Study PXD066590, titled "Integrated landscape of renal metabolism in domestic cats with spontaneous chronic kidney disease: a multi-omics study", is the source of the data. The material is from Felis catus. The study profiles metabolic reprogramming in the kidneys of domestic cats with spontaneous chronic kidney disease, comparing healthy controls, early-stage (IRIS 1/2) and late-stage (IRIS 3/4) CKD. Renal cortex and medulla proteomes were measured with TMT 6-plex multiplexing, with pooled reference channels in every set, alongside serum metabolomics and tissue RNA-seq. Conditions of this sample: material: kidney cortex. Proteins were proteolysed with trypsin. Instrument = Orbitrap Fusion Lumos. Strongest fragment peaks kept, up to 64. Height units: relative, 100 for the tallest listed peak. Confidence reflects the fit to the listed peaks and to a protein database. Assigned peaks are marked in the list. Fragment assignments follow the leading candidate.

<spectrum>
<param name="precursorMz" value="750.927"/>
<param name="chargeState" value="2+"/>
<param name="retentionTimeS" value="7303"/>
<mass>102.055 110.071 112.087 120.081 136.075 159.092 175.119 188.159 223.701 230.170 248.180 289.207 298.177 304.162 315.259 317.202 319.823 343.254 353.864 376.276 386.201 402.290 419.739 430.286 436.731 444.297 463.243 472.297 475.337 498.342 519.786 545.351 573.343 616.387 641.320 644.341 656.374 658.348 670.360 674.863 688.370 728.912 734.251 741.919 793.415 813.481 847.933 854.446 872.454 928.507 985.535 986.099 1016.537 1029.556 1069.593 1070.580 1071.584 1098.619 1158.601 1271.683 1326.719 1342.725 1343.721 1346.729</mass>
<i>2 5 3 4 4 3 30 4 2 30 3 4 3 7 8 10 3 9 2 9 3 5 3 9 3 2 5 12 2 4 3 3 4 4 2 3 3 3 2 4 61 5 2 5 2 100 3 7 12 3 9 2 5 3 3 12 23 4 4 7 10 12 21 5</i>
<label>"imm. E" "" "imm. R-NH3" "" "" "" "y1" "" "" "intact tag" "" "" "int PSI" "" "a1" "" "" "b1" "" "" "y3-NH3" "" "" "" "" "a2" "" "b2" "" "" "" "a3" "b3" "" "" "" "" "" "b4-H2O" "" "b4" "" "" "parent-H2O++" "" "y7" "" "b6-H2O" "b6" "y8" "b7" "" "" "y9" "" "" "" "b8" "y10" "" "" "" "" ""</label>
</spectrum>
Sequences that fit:
#1 (tmt)-LETDPSIILDR: secure
Theoretical neutral mass: 1499.8398 Da
Share of listed intensity explained: 59%
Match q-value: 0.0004
Protein's organism: Felis catus
Precursor neutral mass: 1499.839 Da
Order not fixed by the main ion series: P5-S6, L9-D10